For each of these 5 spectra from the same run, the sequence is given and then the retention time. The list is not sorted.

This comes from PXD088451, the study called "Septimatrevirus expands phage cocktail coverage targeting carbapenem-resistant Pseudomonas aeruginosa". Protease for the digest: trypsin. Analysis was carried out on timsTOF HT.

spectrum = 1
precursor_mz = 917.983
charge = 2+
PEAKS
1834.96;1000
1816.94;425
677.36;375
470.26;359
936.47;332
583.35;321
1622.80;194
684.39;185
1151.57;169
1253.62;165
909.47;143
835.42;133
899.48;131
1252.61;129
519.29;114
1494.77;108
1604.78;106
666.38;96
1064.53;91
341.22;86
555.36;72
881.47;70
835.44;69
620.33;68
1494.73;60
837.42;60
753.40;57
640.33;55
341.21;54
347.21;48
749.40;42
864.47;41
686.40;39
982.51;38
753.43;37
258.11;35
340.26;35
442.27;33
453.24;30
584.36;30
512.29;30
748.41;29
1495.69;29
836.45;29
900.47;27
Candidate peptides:
1) VIQEITSQTSAGTTATAR, probability 99%
Identified fragments: 1834.96: precursor | 677.36: y7 | 470.26: b4 | 936.47: y10 | 583.35: b5 | 1622.80: y16 | 684.39: b6 | 1151.57: y12 | 1253.62: y13 13C | 909.47: precursor-NH3^2 | 835.42: y9 | 899.48: b8 | 1252.61: y13 | 519.29: y5 | 1604.78: y16-H2O | 666.38: b6-H2O | 1064.53: y11 | 881.47: b8-H2O | 620.33: y6 | 1494.73: y15 | 341.21: b3 | 347.21: y3 | 982.51: b9-H2O | 442.27: a4 | 453.24: b4-NH3
RT (min): 43.7

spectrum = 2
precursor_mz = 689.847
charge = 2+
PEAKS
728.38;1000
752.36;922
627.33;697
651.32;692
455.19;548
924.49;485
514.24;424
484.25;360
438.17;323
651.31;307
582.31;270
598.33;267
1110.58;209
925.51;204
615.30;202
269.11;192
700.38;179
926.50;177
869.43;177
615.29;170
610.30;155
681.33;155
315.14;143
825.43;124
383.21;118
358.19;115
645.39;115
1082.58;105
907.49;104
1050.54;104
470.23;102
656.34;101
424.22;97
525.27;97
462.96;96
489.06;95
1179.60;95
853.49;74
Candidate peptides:
1) AGAWQITPVWSY, probability 99%
Identified fragments: 728.38: b7 | 752.36: y6 | 627.33: b6 | 651.32: y5 | 455.19: y3 | 924.49: b9 | 514.24: b5 | 1110.58: b10 | 269.11: y2 | 700.38: a7 | 610.30: b6-NH3 | 681.33: precursor-NH3^2 | 825.43: b8 | 383.21: int. PVW | 1082.58: a10 | 1179.60: y9
RT (min): 91.6

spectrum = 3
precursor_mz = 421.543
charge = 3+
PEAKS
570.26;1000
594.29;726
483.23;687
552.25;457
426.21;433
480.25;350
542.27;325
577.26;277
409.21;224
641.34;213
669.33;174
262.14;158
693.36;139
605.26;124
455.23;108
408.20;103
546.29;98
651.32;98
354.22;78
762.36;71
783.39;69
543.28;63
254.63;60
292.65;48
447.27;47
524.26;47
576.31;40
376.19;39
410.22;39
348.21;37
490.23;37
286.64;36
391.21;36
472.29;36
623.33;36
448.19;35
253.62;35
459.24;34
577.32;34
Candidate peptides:
1) RGPN(+0.98)GSVNAFDK, probability 98%
Identified fragments: 570.26: b6 | 594.29: y5 | 483.23: b5 | 552.25: b6-H2O | 426.21: b4 | 480.25: y4 | 542.27: a6 | 577.26: y5-NH3 | 409.21: y3 | 641.34: a7 | 669.33: b7 | 262.14: y2 | 693.36: y6 | 455.23: a5 | 408.20: b4-H2O | 651.32: b7-H2O | 783.39: b8
RT (min): 33.7

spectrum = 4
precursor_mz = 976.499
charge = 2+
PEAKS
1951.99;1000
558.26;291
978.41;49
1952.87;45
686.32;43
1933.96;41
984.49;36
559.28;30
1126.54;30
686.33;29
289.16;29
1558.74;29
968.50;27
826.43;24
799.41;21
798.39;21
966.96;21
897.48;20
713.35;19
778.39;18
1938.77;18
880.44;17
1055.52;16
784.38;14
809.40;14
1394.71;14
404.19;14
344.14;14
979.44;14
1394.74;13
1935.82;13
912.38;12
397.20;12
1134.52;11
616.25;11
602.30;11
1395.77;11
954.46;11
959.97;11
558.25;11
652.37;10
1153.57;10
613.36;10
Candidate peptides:
1) LGANLDELAAGQLQPGN(+0.98)NR, probability 90%
2) LGANLDELAAGQLQPGNN(+0.98)R, probability 5%
Identified fragments, assuming the first: 1951.99: precursor | 558.26: y5 | 686.32: y6 | 984.49: y9 | 1126.54: y11 | 289.16: y2 | 968.50: b10 | 826.43: b8 | 799.41: y7 | 897.48: b9 | 713.35: b7 | 880.44: b9-NH3 | 1055.52: y10 | 809.40: b8-NH3 | 404.19: y3 | 1394.74: b14 | 1153.57: b12
RT (min): 68.7

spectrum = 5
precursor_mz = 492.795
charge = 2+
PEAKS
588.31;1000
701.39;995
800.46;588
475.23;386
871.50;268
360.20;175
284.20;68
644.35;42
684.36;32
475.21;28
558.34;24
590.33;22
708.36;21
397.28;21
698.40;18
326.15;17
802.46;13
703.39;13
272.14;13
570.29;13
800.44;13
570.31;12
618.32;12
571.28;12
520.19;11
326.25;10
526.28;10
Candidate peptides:
1) LAVLLDANR, probability 99%
Identified fragments: 588.31: y5 | 701.39: y6 | 800.46: y7 | 475.23: y4 | 871.50: y8 | 360.20: y3 | 284.20: b3 | 684.36: y6-NH3 | 397.28: b4 | 272.14: y2-NH3 | 571.28: y5-NH3 | 326.25: int. VLL
RT (min): 58.4